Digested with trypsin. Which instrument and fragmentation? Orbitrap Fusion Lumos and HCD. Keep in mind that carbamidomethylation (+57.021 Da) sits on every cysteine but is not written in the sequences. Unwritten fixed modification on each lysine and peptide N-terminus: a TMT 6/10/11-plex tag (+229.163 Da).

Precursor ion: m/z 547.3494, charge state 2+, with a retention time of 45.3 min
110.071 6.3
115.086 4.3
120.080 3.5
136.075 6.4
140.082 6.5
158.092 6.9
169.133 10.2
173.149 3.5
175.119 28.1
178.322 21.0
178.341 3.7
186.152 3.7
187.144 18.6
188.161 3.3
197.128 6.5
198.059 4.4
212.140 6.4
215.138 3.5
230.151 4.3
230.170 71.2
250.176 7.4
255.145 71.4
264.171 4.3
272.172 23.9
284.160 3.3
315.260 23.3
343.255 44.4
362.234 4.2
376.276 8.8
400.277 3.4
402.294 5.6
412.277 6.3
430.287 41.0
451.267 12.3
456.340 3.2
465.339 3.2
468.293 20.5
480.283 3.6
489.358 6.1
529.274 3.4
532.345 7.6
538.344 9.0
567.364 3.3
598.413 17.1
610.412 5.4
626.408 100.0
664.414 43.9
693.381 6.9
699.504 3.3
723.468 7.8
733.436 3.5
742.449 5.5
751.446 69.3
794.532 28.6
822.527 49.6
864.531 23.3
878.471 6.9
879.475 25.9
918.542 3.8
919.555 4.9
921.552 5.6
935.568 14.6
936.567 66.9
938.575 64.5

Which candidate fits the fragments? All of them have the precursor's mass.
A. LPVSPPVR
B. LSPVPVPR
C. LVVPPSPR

B (LSPVPVPR).

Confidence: 0.99
Interpreted peaks:
y1-NH3+ 158.092
internal PV-CO 169.133
y1+ 175.119
internal PV 197.128
intact tag 230.170
y2-NH3+ 255.145
y2+ 272.172
internal SPV 284.160
a1+ 315.260
b1+ 343.255
a2+ 402.294
b2-H2O+ 412.277
b2+ 430.287
y4-NH3+ 451.267
y4+ 468.293
prec-H2O++ 538.344
y5+ 567.364
a4+ 598.413
b4+ 626.408
y6+ 664.414
y7-H2O+ 733.436
y7+ 751.446
a6+ 794.532
b6+ 822.527